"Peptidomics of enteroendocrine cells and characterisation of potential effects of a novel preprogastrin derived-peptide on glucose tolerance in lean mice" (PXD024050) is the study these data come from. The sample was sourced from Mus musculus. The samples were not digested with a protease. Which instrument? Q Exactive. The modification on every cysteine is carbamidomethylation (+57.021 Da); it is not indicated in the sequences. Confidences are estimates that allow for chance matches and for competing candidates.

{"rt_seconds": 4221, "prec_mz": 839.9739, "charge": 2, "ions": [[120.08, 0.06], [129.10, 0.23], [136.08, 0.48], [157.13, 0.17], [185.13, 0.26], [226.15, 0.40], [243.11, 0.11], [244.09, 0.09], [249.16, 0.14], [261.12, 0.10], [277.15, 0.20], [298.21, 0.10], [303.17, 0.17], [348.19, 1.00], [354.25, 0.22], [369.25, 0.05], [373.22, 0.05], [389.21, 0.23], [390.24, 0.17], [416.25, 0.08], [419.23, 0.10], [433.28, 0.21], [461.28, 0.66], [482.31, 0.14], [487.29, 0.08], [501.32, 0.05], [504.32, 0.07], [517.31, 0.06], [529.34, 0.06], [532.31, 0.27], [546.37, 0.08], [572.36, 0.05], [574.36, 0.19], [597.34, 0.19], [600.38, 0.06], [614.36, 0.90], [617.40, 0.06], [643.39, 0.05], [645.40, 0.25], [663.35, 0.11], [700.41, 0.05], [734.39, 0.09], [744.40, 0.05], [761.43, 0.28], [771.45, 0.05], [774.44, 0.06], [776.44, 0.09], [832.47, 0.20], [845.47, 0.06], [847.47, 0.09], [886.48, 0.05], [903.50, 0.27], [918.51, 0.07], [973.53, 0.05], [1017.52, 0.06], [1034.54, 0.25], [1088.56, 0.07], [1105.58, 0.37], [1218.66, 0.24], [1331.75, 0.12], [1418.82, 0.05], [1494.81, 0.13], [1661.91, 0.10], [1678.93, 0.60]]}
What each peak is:
mz,ion
348.19,b3+
614.36,y5+
461.28,b4+
1678.93,p+
136.08,Y immonium
226.15,int PK
1105.58,y10+
761.43,y6+
903.50,y8+
185.13,b2+
645.40,b6+
1034.54,y9+
1218.66,y11+
389.21,y3+
354.25,int PKK
433.28,a4+
832.47,y7+
277.15,int IY
597.34,y5-NH3+
574.36,b5+
157.13,a2+
390.24,int IYL
482.31,int PKKQ
249.16,int IY-CO
1494.81,y13+
1331.75,y12+
243.11,y2-H2O+
298.21,int LLA
261.12,y2+
776.44,b7+
847.47,b8+
244.09,y2-NH3+
546.37,a5+
1088.56,y10-NH3+
918.51,b9+
617.40,a6+
120.08,F immonium
517.31,y4+
1017.52,y9-NH3+
501.32,int FPKK
886.48,y8-NH3+
744.40,y6-NH3+
1418.82,b13+
373.22,int FPK
Assignment: AIYLLAMAAFPKKQN
Estimated confidence: firm
Molecular formula: C79H127N19O19S
Precursor error: +3.3 ppm
Matched intensity: 84%
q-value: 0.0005
Protein's organism: Mus musculus
Order taken from the database: A1-I2, Q14-N15